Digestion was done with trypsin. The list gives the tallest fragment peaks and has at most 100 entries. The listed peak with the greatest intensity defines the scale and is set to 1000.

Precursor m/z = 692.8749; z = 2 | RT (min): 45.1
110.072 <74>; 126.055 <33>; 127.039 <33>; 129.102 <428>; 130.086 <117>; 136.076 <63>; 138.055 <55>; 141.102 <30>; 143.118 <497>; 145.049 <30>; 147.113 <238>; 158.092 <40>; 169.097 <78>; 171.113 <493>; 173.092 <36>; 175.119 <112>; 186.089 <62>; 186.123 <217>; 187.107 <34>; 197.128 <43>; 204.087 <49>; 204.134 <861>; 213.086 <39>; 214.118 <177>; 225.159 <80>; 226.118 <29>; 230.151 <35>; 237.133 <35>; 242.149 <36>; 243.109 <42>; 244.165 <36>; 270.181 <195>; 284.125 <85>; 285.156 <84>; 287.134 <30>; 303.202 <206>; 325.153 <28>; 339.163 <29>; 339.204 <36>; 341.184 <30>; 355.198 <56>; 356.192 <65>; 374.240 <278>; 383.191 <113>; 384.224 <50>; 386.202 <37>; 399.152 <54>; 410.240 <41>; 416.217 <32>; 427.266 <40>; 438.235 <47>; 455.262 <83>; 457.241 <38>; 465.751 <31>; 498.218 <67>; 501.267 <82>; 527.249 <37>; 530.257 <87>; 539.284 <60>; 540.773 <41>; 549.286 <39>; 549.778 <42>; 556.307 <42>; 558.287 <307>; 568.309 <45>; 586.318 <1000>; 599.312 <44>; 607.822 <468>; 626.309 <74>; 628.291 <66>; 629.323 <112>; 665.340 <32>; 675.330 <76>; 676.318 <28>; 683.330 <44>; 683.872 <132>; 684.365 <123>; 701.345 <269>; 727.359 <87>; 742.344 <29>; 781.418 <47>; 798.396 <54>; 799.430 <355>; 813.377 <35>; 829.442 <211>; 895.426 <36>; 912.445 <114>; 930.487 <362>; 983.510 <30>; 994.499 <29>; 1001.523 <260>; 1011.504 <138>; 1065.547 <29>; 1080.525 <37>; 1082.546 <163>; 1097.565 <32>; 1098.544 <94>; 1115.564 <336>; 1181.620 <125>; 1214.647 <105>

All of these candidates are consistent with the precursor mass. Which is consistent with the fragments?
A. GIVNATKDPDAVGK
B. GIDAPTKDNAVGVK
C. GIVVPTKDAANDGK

A, namely GIVNATKDPDAVGK.

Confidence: 99%
Assignments:
m/z 147.11: y1
m/z 204.13: y2
m/z 303.20: y3
m/z 374.24: y4
m/z 586.32: y6
m/z 701.35: y7
m/z 829.44: y8
m/z 930.49: y9
m/z 465.75: y9²⁺
m/z 1001.52: y10
m/z 501.27: y10²⁺
m/z 1115.56: y11
m/z 558.29: y11²⁺
m/z 1214.65: y12
m/z 607.82: y12²⁺
m/z 171.11: b2
m/z 270.18: b3
m/z 384.22: b4
m/z 455.26: b5
m/z 556.31: b6
m/z 799.43: b8
m/z 1011.50: b10
m/z 1082.55: b11
m/z 1181.62: b12
m/z 129.10: y1-H2O
m/z 130.09: y1-NH3
m/z 186.12: y2-H2O
m/z 187.11: y2-NH3
m/z 568.31: y6-H2O
m/z 683.33: y7-H2O
m/z 983.51: y10-H2O
m/z 1097.57: y11-H2O
m/z 1098.54: y11-NH3
m/z 549.29: y11-H2O²⁺
m/z 549.78: y11-NH3²⁺
m/z 599.31: y12-NH3²⁺
m/z 438.24: b5-NH3
m/z 539.28: b6-NH3
m/z 781.42: b8-H2O
m/z 143.12: a2
m/z 427.27: a5
m/z 683.87: p-H2O²⁺
m/z 684.37: p-NH3²⁺
m/z 158.09: internal NA-CO
m/z 173.09: internal AT
m/z 186.09: internal NA
m/z 213.09: internal DP
m/z 214.12: internal VN
m/z 230.15: internal TK
m/z 284.13: internal PDA
m/z 285.16: internal VNA
m/z 287.13: internal NAT
m/z 341.18: internal KDP
m/z 383.19: internal PDAV
m/z 386.20: internal VNAT
m/z 399.15: internal DPDA
m/z 416.22: internal ATKD